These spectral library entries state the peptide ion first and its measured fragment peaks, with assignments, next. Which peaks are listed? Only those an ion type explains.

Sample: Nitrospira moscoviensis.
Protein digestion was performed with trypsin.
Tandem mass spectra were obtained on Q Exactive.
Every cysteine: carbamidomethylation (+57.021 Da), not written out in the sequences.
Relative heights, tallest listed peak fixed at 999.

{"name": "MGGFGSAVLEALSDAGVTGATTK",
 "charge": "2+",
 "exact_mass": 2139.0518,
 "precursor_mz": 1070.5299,
 "peakList": [
  {"Mz": 147.111, "y": 150, "ann": "y1"},
  {"Mz": 246.089, "y": 404, "ann": "b3"},
  {"Mz": 248.160, "y": 236, "ann": "y2"},
  {"Mz": 319.139, "y": 152, "ann": "int. GGFG"},
  {"Mz": 349.207, "y": 390, "ann": "y3"},
  {"Mz": 420.244, "y": 204, "ann": "y4"},
  {"Mz": 477.265, "y": 572, "ann": "y5"},
  {"Mz": 519.194, "y": 176, "ann": "b6-H2O"},
  {"Mz": 560.301, "y": 170, "ann": "y6-H2O"},
  {"Mz": 578.313, "y": 999, "ann": "y6"},
  {"Mz": 590.234, "y": 540, "ann": "b7-H2O"},
  {"Mz": 608.250, "y": 181, "ann": "b7"},
  {"Mz": 677.378, "y": 200, "ann": "y7"},
  {"Mz": 689.306, "y": 310, "ann": "b8-H2O"},
  {"Mz": 707.318, "y": 154, "ann": "b8"},
  {"Mz": 734.397, "y": 567, "ann": "y8"},
  {"Mz": 805.439, "y": 928, "ann": "y9"},
  {"Mz": 920.465, "y": 421, "ann": "y10"},
  {"Mz": 1007.499, "y": 989, "ann": "y11"},
  {"Mz": 1120.583, "y": 562, "ann": "y12"},
  {"Mz": 1191.619, "y": 683, "ann": "y13"},
  {"Mz": 1320.657, "y": 652, "ann": "y14"},
  {"Mz": 1433.743, "y": 820, "ann": "y15"},
  {"Mz": 1532.817, "y": 365, "ann": "y16"}
]}
Confidence: 99%